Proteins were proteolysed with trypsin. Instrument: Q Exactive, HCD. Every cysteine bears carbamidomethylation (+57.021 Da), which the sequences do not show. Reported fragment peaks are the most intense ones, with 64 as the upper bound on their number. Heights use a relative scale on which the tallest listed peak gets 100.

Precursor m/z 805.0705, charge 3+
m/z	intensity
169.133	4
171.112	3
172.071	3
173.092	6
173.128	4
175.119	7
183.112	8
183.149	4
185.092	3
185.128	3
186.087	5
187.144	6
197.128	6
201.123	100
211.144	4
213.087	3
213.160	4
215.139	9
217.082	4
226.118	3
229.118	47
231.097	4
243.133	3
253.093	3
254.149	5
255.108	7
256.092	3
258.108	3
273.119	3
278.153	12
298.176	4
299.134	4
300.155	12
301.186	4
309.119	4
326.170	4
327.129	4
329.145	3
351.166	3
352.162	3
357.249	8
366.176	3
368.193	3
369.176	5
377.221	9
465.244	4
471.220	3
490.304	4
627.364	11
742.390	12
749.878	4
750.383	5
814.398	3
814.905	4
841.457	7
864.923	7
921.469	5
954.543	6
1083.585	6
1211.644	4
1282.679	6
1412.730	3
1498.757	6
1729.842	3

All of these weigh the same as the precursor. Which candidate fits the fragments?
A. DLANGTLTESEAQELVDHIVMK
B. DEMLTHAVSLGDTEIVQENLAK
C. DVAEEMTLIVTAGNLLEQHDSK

A, that is, DLANGTLTESEAQELVDHIVMK.

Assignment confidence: firm, 99%
Interpreted peaks: NG internal = 172.071; LA internal = 185.128; AN internal = 186.087; TL-CO internal = 187.144; TL-H2O internal = 197.128; a2 = 201.123; TE-H2O internal = 213.087; LV internal = 213.160; TL internal = 215.139; ES internal = 217.082; b2 = 229.118; TE internal = 231.097; EL internal = 243.133; DH internal = 253.093; NGT-H2O internal = 255.108; QE internal = 258.108; NGT internal = 273.119; y2 = 278.153; b3 = 300.155; EAQ internal = 329.145; VDH internal = 352.162; DHI internal = 366.176; y3 = 377.221; LVDH internal = 465.244; b5 = 471.220; y4 = 490.304; y5 = 627.364; y6 = 742.390; y13(2+) = 749.878; y13(2+)+i = 750.383; y14(2+) = 814.398; y14(2+)+i = 814.905; y7 = 841.457; y15(2+) = 864.923; y16(2+) = 921.469; y8 = 954.543; y9 = 1083.585; y10 = 1211.644; y11 = 1282.679; y13 = 1498.757